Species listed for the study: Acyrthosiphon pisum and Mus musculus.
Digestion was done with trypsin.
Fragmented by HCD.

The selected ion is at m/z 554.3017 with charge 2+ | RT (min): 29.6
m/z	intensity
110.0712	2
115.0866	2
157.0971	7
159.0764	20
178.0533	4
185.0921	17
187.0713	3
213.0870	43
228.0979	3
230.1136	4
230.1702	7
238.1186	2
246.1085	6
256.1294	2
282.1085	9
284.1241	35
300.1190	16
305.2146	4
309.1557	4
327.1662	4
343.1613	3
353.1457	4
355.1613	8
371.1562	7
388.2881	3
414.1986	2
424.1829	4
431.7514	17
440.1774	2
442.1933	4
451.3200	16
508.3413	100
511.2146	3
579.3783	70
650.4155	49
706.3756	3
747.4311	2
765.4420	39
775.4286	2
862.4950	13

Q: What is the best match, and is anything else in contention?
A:
1. SASPDAAGK(tmtpro) [99%]

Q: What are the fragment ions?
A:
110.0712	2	unknown
115.0866	2	unknown
157.0971	7	SP-CO internal
159.0764	20	b_2
178.0533	4	unknown
185.0921	17	SP internal
187.0713	3	DA internal
213.0870	43	PD internal
228.0979	3	b_3-H2O
230.1136	4	unknown
230.1702	7	unknown
238.1186	2	ASP-H2O internal
246.1085	6	b_3
256.1294	2	ASP internal
282.1085	9	SPD-H2O internal
284.1241	35	PDA internal
300.1190	16	SPD internal
305.2146	4	cleaved tag
309.1557	4	unknown
327.1662	4	unknown
343.1613	3	b_4
353.1457	4	unknown
355.1613	8	PDAA internal
371.1562	7	ASPD internal
388.2881	3	unknown
414.1986	2	unknown
424.1829	4	unknown
431.7514	17	y_6^2
440.1774	2	b_5-H2O
442.1933	4	unknown
451.3200	16	y_1
508.3413	100	y_2
511.2146	3	b_6-H2O
579.3783	70	y_3
650.4155	49	y_4
706.3756	3	unknown
747.4311	2	y_5-H2O
765.4420	39	y_5
775.4286	2	unknown
862.4950	13	y_6

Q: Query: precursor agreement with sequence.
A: theoretical_mz=554.3019; error=-0.4 ppm.

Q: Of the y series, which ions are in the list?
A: y1, y2, y3, y4, y5 and y6.

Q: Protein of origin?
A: Ankyrin-3 (Ank3, G5E8K5, Mus musculus), residues 571 to 579.